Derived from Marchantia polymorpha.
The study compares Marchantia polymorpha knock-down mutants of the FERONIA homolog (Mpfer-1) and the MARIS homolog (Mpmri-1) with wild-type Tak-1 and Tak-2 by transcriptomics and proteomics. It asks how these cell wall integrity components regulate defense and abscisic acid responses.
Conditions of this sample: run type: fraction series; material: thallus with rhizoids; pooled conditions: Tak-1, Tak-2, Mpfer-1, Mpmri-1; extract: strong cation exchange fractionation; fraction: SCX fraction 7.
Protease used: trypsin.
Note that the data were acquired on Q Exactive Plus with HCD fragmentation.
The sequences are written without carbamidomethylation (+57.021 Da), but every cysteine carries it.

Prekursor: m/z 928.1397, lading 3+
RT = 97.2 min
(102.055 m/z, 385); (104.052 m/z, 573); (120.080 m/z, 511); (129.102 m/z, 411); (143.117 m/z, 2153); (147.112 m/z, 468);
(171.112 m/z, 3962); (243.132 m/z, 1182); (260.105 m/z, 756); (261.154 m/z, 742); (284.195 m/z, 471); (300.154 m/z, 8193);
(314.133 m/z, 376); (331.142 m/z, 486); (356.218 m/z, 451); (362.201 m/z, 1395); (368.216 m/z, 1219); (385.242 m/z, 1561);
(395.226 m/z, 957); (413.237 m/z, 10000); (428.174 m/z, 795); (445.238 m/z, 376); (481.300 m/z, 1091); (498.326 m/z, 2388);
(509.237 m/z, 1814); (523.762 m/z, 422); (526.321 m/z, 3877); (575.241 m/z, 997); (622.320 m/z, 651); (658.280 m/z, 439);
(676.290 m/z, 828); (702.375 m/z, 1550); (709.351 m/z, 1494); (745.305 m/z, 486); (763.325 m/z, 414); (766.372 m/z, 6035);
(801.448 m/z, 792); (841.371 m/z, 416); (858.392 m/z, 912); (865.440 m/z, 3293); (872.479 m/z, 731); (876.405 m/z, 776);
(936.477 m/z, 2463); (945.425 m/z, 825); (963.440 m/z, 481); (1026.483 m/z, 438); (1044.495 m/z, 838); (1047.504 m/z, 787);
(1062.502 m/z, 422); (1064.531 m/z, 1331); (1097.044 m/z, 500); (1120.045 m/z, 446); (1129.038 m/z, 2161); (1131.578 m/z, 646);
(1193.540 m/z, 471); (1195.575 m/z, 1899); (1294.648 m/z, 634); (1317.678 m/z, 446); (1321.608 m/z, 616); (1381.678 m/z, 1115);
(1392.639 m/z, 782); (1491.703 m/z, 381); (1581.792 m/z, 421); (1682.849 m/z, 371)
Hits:
1. GLELIPSENFTSLSVMQAVGSIM[Oxidation]TNK - near certain, 99%
Modifications: oxidation on M23 | Mass error: +1.6 ppm | Intensity explained: 86% | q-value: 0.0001 | Protein: Serine hydroxymethyltransferase (AXG93_3384s1220, A0A176WEH5) | Location: 83-108 | Precursor neutral mass: 2781.397 Da
What each peak is:
102.055	immonium E
104.052	immonium M
120.080	immonium F
129.102	y1-H2O
143.117	a2
147.112	y1
171.112	b2
243.132	internal LE
260.105	internal MQ
261.154	y2
300.154	b3
314.133	internal PSE
331.142	internal MQA
356.218	internal LEL
362.201	y3
385.242	a4
395.226	b4-H2O
413.237	b4
428.174	internal PSEN
445.238	y4-CH4SO
498.326	a5
509.237	y4
523.762	y10-H2O++
526.321	b5
575.241	internal PSENF
622.320	y5
676.290	internal PSENFT
702.375	y7-CH4SO
709.351	y6
766.372	y7
801.448	y8-CH4SO
865.440	y8
872.479	y9-CH4SO
936.477	y9
1047.504	y10-NH3
1064.531	y10
1097.044	y21-CH4SO++
1129.038	y21++
1131.578	y11-CH4SO
1195.575	y11
1294.648	y12
1317.678	y13-CH4SO
1381.678	y13
1581.792	y15
1682.849	y16